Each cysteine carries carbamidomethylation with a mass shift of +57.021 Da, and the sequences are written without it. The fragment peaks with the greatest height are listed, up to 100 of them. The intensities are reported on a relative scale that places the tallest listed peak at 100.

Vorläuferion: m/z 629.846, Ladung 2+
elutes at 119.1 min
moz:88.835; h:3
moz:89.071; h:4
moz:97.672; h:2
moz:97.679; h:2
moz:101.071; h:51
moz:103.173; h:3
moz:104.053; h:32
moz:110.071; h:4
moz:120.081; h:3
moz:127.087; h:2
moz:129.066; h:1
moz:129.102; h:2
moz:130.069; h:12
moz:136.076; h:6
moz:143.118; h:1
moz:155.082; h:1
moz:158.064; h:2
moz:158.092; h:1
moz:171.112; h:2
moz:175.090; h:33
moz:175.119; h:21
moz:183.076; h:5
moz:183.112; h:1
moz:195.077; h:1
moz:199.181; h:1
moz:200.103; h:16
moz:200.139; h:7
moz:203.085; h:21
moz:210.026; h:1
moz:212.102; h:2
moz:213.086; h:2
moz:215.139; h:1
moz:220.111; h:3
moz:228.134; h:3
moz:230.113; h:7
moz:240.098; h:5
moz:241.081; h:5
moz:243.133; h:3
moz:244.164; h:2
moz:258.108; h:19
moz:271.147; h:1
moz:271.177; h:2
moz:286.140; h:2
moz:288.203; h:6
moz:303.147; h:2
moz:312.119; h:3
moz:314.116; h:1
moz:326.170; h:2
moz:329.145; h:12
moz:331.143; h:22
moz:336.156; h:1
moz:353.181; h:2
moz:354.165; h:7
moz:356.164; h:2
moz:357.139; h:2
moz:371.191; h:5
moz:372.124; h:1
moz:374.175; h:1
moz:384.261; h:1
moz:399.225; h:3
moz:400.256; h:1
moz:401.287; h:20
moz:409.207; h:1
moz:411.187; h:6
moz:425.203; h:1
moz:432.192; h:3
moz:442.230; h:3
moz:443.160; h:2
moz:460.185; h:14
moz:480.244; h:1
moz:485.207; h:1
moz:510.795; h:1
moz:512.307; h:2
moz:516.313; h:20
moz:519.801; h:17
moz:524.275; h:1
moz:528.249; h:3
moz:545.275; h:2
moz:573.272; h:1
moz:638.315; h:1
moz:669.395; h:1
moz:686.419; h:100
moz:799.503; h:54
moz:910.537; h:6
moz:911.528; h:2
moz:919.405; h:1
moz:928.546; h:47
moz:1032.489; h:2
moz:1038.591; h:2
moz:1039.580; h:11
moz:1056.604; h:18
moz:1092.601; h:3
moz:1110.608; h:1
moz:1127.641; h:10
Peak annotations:
175.119 y(1) +R
288.203 y(2) +I
401.287 y(3) +L
516.313 y(4) +D
686.419 y(6) +GL
799.503 y(7) +L
400.256 y(7) 2+
928.546 y(8) +E
1056.604 y(9) +Q
1127.641 y(10) +A
203.085 b(2) +MA
331.143 b(3) +Q
460.185 b(4) +E
573.272 b(5) +L
158.092 y(1)-NH3
271.177 y(2)-NH3
384.261 y(3)-NH3
669.395 y(6)-NH3
910.537 y(8)-H2O
911.528 y(8)-NH3
1038.591 y(9)-H2O
1039.580 y(9)-NH3
519.801 y(9)-H2O 2+
1110.608 y(10)-NH3
314.116 b(3)-NH3
443.160 b(4)-NH3
175.090 a(2)
303.147 a(3)
432.192 a(4)
545.275 a(5)
143.118 LG-CO internal
171.112 LG internal
200.103 AQ internal
215.139 EL-CO internal
230.113 QE-CO internal
240.098 QE-H2O internal
243.133 EL internal
258.108 QE internal
286.140 GLD internal
329.145 AQE internal
353.181 QEL-H2O internal
371.191 QEL internal
399.225 LGLD internal
442.230 AQEL internal
101.071 imm Q
104.053 imm M
Proposed sequence: MAQELGLDLIR, probability 99%
Modifications: none | Chemical formula: C54H95N15O17S | Monoisotopic mass: 1257.6751 Da | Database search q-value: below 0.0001 | Protein: Uncharacterized protein (LtaPh_1912651, A0A640KEC3) | Location: 563-573 | Protein's organism: Leishmania tarentolae | Observed mass: 1257.677 Da | Residues whose order the peaks leave open: G6-L7

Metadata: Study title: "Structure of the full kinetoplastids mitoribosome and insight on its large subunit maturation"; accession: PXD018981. The study's record names Leishmania tarentolae and Trypanosoma cruzi cruzi. Proteins precipitated in cold ammonium acetate/methanol, digested with trypsin, analysed by nanoLC-MS/MS on a Q Exactive Plus with EASY-nanoLC 1000, label-free. The protein sample was treated with trypsin for digestion. The fragmentation method was HCD.